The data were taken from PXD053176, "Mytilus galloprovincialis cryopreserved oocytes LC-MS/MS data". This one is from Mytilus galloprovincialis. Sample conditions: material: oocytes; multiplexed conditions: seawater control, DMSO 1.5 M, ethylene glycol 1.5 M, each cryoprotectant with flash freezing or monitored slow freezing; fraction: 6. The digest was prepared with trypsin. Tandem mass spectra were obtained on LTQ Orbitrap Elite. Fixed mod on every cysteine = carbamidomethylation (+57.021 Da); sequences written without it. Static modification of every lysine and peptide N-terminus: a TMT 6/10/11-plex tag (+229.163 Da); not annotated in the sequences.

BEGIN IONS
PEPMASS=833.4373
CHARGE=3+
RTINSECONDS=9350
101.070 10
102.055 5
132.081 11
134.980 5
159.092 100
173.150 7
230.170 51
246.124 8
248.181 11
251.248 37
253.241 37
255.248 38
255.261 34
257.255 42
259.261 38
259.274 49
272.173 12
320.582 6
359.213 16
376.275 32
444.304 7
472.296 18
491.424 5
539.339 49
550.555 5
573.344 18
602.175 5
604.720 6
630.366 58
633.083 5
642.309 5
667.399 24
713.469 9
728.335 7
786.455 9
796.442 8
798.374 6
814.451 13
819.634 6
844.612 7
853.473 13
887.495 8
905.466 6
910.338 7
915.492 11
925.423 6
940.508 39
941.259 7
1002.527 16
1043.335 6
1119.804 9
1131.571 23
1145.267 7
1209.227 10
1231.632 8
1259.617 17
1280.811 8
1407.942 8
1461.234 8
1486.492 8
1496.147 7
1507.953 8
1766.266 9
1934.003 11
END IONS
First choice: ELTGPSTSEQWLSWQYK, 0.99
Modifications: only the fixed ones
Calculated mass: 2497.2895 Da
Precursor error: +0.2 ppm
Explained intensity: 48%
Backbone bonds with an ion: 13 of 16
Observed mass: 2497.290 Da
Order taken from the database: P5-S6, Q10-L12
Assignments: 376.275 = y1 +K, 539.339 = y2 +Y, 667.399 = y3 +Q, 853.473 = y4 +W, 940.508 = y5 +S, 359.213 = b1 +E, 472.296 = b2 +L, 573.344 = b3 +T, 630.366 = b4 +G, 814.451 = b6 +PS, 915.492 = b7 +T, 1002.527 = b8 +S, 1131.571 = b9 +E, 796.442 = b6-H2O, 444.304 = a2, 786.455 = a6, 101.070 = Imm-Q, 102.055 = Imm-E, 159.092 = Imm-W, 230.170 = intact tag